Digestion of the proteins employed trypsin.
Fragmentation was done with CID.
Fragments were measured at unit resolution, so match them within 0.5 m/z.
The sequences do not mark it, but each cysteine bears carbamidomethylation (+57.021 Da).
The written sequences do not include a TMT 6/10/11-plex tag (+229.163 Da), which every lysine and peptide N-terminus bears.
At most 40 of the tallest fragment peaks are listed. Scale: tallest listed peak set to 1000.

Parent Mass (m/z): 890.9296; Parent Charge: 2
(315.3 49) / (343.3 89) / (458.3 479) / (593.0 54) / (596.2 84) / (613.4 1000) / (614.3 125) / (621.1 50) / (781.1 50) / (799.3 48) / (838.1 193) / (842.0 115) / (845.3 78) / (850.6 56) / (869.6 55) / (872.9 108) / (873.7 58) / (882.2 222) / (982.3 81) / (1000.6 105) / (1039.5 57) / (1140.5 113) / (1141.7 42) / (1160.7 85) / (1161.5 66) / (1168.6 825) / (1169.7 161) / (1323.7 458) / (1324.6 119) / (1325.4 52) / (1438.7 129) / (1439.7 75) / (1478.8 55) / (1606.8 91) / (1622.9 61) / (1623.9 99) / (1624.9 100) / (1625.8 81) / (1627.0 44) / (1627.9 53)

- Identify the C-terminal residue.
  Arginine [R].

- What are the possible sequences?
  LDYCGGSGEPGGVQR [high]

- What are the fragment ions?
  613.4 (y6), 799.3 (y8), 1000.6 (y11), 1160.7 (y12), 1323.7 (y13), 1438.7 (y14), 343.3 (b1), 458.3 (b2), 982.3 (b7), 1039.5 (b8), 1168.6 (b9), 1478.8 (b13), 1606.8 (b14), 869.6 (y9-NH3), 315.3 (a1), 882.2 (precursor-H2O^2), 614.3 (y6 13C), 1169.7 (b9 13C), 1324.6 (y13 13C), 1439.7 (y14 13C)

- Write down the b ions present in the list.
  b1, b2, b7, b8, b9, b13 and b14.

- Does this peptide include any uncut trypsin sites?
  None.